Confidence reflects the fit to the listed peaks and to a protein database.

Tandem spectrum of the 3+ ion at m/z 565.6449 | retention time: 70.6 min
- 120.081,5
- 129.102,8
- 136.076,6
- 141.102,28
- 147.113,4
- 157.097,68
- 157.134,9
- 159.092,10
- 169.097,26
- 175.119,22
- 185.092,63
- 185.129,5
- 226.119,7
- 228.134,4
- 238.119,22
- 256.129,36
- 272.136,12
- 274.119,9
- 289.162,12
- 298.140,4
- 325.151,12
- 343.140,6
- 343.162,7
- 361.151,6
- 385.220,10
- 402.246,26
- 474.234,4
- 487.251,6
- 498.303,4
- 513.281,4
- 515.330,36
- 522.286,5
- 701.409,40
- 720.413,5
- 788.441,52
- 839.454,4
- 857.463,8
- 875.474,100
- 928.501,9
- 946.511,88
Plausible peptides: unknown

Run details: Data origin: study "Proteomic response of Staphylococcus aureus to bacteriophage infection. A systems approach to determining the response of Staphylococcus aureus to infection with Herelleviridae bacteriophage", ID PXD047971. In terms of species, the sample is from Staphylococcus aureus. Sample details: strain: SA191REV (sequence type 239); material: cells; medium: LB. The sample was digested using trypsin. Measured on Q Exactive HF.